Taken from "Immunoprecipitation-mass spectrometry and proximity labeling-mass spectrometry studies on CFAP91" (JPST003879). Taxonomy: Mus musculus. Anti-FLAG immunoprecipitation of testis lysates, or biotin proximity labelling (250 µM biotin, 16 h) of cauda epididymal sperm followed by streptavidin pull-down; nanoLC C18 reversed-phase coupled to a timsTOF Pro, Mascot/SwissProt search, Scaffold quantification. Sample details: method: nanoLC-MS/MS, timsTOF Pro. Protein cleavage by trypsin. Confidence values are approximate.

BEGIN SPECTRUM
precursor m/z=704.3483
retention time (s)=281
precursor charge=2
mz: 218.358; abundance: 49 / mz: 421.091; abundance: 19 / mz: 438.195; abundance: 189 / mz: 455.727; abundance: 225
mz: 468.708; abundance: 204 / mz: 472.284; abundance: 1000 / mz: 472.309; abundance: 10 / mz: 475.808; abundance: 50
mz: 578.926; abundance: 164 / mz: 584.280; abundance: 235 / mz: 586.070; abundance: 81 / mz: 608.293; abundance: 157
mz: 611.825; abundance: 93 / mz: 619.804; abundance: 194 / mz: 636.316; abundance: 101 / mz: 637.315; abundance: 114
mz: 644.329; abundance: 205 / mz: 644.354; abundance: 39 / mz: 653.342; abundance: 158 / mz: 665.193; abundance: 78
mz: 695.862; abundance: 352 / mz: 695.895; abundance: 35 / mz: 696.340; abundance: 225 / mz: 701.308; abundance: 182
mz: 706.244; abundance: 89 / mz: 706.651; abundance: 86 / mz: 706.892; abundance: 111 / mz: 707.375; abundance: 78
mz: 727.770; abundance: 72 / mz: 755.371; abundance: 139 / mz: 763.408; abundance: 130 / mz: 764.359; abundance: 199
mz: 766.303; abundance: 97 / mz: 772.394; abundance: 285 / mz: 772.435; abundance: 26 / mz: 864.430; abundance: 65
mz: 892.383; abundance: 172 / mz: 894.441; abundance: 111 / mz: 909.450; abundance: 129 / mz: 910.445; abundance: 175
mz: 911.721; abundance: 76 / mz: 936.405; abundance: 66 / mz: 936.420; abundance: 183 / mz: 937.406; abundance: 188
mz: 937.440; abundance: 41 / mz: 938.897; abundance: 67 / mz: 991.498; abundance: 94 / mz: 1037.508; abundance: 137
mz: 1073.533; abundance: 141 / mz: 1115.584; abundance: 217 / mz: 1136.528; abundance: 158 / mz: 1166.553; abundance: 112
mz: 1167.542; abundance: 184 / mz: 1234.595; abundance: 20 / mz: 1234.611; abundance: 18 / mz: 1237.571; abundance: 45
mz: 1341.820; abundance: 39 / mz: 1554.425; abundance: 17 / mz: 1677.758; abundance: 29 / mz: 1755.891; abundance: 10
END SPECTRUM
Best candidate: (cam)-IAEGAHQGDPLSR
Confidence: likely
Measured neutral mass: 1406.682 Da
Identified fragments: 468.708 -> b9(2+), 472.284 -> y4, 608.293 -> b12-H2O(2+), 636.316 -> b6, 644.329 -> y6, 755.371 -> y7-NH3, 764.359 -> b7, 772.394 -> y7, 909.450 -> y8, 936.420 -> b9, 1037.508 -> y10, 1166.553 -> y11, 1237.571 -> y12